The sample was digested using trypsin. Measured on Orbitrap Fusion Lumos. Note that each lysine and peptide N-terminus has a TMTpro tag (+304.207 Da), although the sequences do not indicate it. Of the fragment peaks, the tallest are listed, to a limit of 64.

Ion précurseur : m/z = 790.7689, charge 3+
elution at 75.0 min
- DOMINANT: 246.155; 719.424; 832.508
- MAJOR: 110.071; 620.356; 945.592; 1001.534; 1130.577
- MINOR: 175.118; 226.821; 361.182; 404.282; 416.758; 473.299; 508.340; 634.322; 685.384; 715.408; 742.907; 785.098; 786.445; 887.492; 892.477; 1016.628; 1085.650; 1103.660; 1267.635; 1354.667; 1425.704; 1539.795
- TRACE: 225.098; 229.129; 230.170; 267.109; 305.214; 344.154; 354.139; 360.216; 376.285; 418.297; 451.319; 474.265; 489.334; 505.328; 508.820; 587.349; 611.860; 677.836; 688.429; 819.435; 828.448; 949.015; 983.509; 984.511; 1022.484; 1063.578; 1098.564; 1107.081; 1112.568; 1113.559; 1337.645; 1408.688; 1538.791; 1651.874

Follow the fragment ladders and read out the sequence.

Given a precursor m/z of 790.7689 and a charge of 3+, the neutral mass equals 2369.285 Da.

With water plus a proton (19.018) as the starting point, the y ladder from the C-terminus reads:
y1 175.118: +156.100 = R
y2 246.155: +71.037 = A
y3 361.182: +115.027 = D
y4 474.265: +113.083 = L/I
y5 587.349: +113.084 = L/I
y6 715.408: +128.059 = Q
y7 786.445: +71.037 = A
y8 887.492: +101.047 = T
y9 1001.534: +114.042 = N
y10 1130.577: +129.043 = E
y11 1267.635: +137.058 = H
y12 1354.667: +87.032 = S
y13 1425.704: +71.037 = A
y14 1538.791: +113.087 = L/I
y15 1651.874: +113.083 = L/I
Subtracting the last y ion from MH+: 718.42 = a gap of unknown composition

With a proton (1.007) as the starting point, the b ladder from the N-terminus reads:
b1 404.282: +403.275 = V with the terminal +304.21
b2 505.328: +101.046 = T
b3 620.356: +115.028 = D
b4 719.424: +99.068 = V
b5 832.508: +113.084 = L/I
b6 945.592: +113.084 = L/I
b7 1016.628: +71.036 = A
b8 1103.660: +87.032 = S

We match the spectrum to VTDVLLASHENTAQIIDAR, calculated mass 2369.288 Da. The mass differences alone cannot distinguish L from I.

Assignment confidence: secure, 99%
Fragment annotation:
- 110.071: immonium H
- 175.118: y1
- 225.098: internal-SH
- 229.129: y2-NH3
- 246.155: y2
- 267.109: internal-HE
- 305.214: cleaved tag
- 344.154: y3-NH3
- 354.139: internal-SHE
- 361.182: y3
- 376.285: a1
- 404.282: b1
- 474.265: y4
- 505.328: b2
- 587.349: y5
- 611.860: b9-H2O(2+)
- 620.356: b3
- 634.322: y11(2+)
- 677.836: y12(2+)
- 685.384: b10(2+)
- 715.408: y6
- 719.424: b4
- 785.098: precursor-NH3(3+)
- 786.445: y7
- 819.435: b13-H2O(2+)
- 828.448: b13(2+)
- 832.508: b5
- 887.492: y8
- 892.477: b14(2+)
- 945.592: b6
- 949.015: b15(2+)
- 984.511: y9-NH3
- 1001.534: y9
- 1016.628: b7
- 1085.650: b8-H2O
- 1103.660: b8
- 1112.568: y10-H2O
- 1113.559: y10-NH3
- 1130.577: y10
- 1267.635: y11
- 1337.645: y12-NH3
- 1354.667: y12
- 1408.688: y13-NH3
- 1425.704: y13
- 1538.791: y14
- 1539.795: y14 M+1
- 1651.874: y15